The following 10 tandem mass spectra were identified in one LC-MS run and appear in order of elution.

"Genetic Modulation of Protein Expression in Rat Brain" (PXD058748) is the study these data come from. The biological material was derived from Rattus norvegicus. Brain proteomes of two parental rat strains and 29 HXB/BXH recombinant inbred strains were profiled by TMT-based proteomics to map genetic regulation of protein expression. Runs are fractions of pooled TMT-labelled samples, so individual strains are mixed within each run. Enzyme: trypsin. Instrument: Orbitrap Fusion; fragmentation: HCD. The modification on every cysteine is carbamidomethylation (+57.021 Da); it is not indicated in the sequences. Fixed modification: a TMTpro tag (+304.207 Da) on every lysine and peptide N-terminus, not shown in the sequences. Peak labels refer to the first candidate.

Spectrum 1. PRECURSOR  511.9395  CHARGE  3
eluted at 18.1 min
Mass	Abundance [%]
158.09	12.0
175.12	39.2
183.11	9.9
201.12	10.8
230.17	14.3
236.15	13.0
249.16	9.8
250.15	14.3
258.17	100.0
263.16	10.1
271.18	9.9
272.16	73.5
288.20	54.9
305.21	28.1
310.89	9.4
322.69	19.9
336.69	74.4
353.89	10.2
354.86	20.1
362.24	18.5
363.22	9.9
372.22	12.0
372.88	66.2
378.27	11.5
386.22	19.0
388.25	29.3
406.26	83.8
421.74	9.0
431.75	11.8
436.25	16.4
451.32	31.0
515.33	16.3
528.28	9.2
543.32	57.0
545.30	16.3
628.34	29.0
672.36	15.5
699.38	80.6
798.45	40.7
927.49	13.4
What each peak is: 175.12 [y1 +R]; 288.20 [y2 +L]; 545.30 [y4 +QE]; 406.26 [b1 +T]; 543.32 [b2 +H]; 272.16 [b2++]; 672.36 [b3 +E]; 336.69 [b3++]; 386.22 [b4++ +V]; 421.74 [b5++ +A]; 158.09 [y1-NH3]; 271.18 [y2-NH3]; 528.28 [y4-NH3]; 628.34 [y5-CH4SO]; 699.38 [y6-CH4SO]; 798.45 [y7-CH4SO]; 927.49 [y8-CH4SO]; 263.16 [b2-H2O++]; 378.27 [a1]; 515.33 [a2]; 305.21 [tag ion]
Assignment: THEVAM(+15.99)QELR (0.99)

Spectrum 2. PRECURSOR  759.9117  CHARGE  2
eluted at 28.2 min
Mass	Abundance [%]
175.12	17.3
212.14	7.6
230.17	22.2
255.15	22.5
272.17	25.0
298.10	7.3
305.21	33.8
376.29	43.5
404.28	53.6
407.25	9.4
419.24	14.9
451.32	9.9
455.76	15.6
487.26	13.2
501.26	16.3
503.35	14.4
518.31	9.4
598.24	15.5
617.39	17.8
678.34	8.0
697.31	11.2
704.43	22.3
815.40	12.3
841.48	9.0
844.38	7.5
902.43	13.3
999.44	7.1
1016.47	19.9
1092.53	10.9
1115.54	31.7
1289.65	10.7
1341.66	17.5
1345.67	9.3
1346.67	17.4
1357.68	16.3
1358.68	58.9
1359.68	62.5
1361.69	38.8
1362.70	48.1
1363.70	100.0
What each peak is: 175.12 [y1 +R]; 272.17 [y2 +P]; 419.24 [y3 +F]; 518.31 [y4 +V]; 678.34 [y5 +C]; 815.40 [y6 +H]; 902.43 [y7 +S]; 1016.47 [y8 +N]; 1115.54 [y9 +V]; 404.28 [b1 +V]; 503.35 [b2 +V]; 617.39 [b3 +N]; 704.43 [b4 +S]; 841.48 [b5 +H]; 501.26 [b6++ +C]; 255.15 [y2-NH3]; 999.44 [y8-NH3]; 376.29 [a1]; 305.21 [tag ion]
Assignment: VVNSHCVFPR (0.99)

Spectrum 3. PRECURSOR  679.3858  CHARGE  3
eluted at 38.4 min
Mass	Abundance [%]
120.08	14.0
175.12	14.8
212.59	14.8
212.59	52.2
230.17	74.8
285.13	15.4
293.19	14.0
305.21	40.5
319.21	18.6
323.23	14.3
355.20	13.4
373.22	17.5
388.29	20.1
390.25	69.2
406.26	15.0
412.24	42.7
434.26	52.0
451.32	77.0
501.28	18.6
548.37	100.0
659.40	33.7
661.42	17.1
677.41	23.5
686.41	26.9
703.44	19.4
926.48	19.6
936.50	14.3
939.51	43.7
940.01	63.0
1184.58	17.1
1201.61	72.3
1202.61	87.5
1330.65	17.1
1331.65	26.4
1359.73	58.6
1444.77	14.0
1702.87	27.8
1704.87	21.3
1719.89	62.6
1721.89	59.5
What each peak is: 451.32 [y1 +K]; 548.37 [y2 +P]; 677.41 [y3 +E]; 936.50 [y6 +SGD]; 434.26 [b1 +E]; 703.44 [b3 +LR]; 1359.73 [b9]; 659.40 [y3-H2O]; 686.41 [b3-NH3]; 412.24 [b4-NH3++]; 406.26 [a1]; 120.08 [imm. F]; 305.21 [tag ion]
Assignment: ELRHFISGDEPK (0.99)

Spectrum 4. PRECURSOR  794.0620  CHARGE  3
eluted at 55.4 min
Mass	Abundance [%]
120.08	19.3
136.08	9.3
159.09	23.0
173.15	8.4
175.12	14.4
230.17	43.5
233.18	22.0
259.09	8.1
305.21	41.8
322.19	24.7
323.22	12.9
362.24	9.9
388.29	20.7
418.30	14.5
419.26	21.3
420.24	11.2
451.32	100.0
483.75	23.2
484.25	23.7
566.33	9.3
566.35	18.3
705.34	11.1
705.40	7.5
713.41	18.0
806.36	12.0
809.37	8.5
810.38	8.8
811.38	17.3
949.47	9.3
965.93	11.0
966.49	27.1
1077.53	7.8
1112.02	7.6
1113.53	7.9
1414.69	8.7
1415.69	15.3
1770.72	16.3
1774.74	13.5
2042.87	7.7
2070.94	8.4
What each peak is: 451.32 [y1 +K]; 566.35 [y2 +D]; 713.41 [y3 +F]; 1414.69 [y8]; 362.24 [b1 +G]; 419.26 [b2 +G]; 566.33 [b3 +F]; 966.49 [b6 +RED]; 483.75 [b6++]; 705.34 [b9++ +QWE]; 705.40 [b4-NH3]; 949.47 [b6-NH3]; 1077.53 [b7-NH3]; 259.09 [internal-EE]; 120.08 [imm. F]; 159.09 [imm. W]; 305.21 [tag ion]; 484.25 [b6++ isotope]
Assignment: GGFREDQWEEEFDK (0.99)

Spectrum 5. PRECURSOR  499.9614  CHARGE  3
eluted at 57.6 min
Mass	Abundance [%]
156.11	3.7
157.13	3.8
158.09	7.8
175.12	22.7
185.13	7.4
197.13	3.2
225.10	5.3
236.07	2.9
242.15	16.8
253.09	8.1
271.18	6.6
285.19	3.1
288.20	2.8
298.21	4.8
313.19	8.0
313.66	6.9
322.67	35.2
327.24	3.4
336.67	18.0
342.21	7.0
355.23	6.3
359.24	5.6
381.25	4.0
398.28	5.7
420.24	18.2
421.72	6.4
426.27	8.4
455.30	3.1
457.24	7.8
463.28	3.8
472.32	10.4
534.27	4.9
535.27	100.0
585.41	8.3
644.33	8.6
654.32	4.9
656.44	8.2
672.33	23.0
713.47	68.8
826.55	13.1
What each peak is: 175.12 [y1 +R]; 288.20 [y2 +L]; 359.24 [y3 +A]; 472.32 [y4 +L]; 585.41 [y5 +L]; 656.44 [y6 +A]; 713.47 [y7 +G]; 826.55 [y8 +I]; 420.24 [b1 +D]; 535.27 [b2 +D]; 672.33 [b3 +H]; 336.67 [b3++]; 421.72 [b5++ +IG]; 457.24 [b6++ +A]; 158.09 [y1-NH3]; 271.18 [y2-NH3]; 342.21 [y3-NH3]; 455.30 [y4-NH3]; 654.32 [b3-H2O]; 644.33 [a3]; 157.13 [internal-AL-CO]; 185.13 [internal-AL]; 225.10 [internal-DH-CO]; 242.15 [internal-IGA]; 253.09 [internal-DH]; 298.21 [internal-ALL]; 355.23 [internal-IGAL]
Assignment: DDHIGALLALR (0.99)

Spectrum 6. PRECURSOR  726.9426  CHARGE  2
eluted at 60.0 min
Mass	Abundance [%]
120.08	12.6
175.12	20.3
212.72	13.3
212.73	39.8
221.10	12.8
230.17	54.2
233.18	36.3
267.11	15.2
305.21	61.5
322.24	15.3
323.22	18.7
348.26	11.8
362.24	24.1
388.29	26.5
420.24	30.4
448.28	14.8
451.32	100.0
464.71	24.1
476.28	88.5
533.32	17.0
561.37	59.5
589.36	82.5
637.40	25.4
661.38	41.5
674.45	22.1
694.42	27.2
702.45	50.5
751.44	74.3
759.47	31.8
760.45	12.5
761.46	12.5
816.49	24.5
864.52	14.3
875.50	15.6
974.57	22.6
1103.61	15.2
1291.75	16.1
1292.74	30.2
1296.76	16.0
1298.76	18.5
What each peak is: 451.32 [y1 +K]; 637.40 [y2 +W]; 694.42 [y3 +G]; 751.44 [y4 +G]; 864.52 [y5 +L]; 362.24 [b1 +G]; 476.28 [b2 +N]; 589.36 [b3 +L]; 702.45 [b4 +L]; 759.47 [b5 +G]; 816.49 [b6 +G]; 448.28 [a2]; 561.37 [a3]; 674.45 [a4]; 305.21 [tag ion]
Assignment: GNLLGGWK (0.99)

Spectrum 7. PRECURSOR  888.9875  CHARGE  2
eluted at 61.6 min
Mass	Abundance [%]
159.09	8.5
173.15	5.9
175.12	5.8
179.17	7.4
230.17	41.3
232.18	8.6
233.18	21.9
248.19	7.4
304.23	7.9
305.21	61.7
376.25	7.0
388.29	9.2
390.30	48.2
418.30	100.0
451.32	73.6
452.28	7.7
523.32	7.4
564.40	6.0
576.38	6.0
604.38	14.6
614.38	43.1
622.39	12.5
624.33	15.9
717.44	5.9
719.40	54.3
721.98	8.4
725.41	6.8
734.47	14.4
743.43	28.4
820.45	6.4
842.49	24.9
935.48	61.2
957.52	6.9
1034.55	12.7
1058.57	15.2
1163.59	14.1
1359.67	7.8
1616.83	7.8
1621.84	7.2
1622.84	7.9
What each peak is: 451.32 [y1 +K]; 614.38 [y2 +Y]; 743.43 [y3 +E]; 842.49 [y4 +V]; 957.52 [y5 +D]; 1058.57 [y6 +T]; 1359.67 [y8 +WD]; 418.30 [b1 +L]; 604.38 [b2 +W]; 719.40 [b3 +D]; 820.45 [b4 +T]; 935.48 [b5 +D]; 1034.55 [b6 +V]; 1163.59 [b7 +E]; 725.41 [y3-H2O]; 390.30 [a1]; 576.38 [a2]; 159.09 [imm. W]; 305.21 [tag ion]
Assignment: LWDTDVEYK (0.99)

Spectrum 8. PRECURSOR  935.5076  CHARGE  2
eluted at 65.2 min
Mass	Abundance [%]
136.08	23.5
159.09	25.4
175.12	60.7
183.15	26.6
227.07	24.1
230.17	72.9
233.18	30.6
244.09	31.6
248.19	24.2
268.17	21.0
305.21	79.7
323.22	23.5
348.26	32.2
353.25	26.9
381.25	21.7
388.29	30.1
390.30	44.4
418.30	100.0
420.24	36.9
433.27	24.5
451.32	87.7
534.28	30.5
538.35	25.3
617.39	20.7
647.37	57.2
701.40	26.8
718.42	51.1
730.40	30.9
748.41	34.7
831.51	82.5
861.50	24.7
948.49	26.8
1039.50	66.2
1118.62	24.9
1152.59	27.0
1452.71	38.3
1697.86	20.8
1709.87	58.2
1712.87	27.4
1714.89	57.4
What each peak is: 175.12 [y1 +R]; 718.42 [y6]; 831.51 [y7 +I]; 1118.62 [y10 +SAE]; 1452.71 [y13 +CSS]; 418.30 [b1 +L]; 1039.50 [b7]; 1152.59 [b8 +I]; 701.40 [y6-NH3]; 390.30 [a1]; 268.17 [internal-PIG]; 381.25 [internal-IPIG]; 136.08 [imm. Y]; 305.21 [tag ion]
Assignment: LCSSSAEIPIGIYR (0.90)

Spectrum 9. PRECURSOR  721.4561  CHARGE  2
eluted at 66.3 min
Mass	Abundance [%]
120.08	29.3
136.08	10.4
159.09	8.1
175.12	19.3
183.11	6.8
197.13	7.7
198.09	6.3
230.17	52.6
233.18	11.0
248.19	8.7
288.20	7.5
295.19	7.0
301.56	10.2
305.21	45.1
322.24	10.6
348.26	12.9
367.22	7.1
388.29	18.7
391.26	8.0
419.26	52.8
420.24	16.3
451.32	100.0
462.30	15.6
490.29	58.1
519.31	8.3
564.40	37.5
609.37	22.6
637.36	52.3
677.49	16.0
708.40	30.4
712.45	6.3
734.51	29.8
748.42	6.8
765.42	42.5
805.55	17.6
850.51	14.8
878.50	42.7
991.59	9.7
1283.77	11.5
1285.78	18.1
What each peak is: 451.32 [y1 +K]; 564.40 [y2 +L]; 677.49 [y3 +L]; 734.51 [y4 +G]; 805.55 [y5 +A]; 419.26 [b1 +N]; 490.29 [b2 +A]; 637.36 [b3 +F]; 708.40 [b4 +A]; 765.42 [b5 +G]; 878.50 [b6 +L]; 991.59 [b7 +L]; 391.26 [a1]; 462.30 [a2]; 609.37 [a3]; 850.51 [a6]; 712.45 [prec-H2O++]; 120.08 [imm. F]; 305.21 [tag ion]
Assignment: NAFAGLLK (0.99)

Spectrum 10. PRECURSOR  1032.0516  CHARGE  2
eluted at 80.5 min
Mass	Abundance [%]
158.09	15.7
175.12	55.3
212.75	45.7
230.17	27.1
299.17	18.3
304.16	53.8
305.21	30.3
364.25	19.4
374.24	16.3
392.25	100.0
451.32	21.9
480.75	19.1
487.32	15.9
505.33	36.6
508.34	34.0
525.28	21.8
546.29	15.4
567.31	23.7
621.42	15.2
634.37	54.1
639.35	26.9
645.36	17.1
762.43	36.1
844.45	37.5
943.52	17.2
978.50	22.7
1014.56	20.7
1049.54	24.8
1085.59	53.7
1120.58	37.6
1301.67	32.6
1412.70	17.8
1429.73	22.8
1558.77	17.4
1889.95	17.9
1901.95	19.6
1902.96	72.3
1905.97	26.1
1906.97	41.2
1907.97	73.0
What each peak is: 175.12 [y1 +R]; 304.16 [y2 +E]; 546.29 [y4 +LE]; 645.36 [y5 +V]; 844.45 [y7 +AQ]; 943.52 [y8 +V]; 1014.56 [y9 +A]; 1085.59 [y10 +A]; 1301.67 [y12 +SE]; 1429.73 [y13 +Q]; 1558.77 [y14 +E]; 392.25 [b1 +S]; 505.33 [b2 +L]; 634.37 [b3 +E]; 762.43 [b4 +Q]; 978.50 [b6 +SE]; 1049.54 [b7 +A]; 1120.58 [b8 +A]; 158.09 [y1-NH3]; 1412.70 [y13-NH3]; 487.32 [b2-H2O]; 364.25 [a1]; 299.17 [internal-VAQ]; 305.21 [tag ion]
Assignment: SLEQSEAAVAQVLEER (0.99)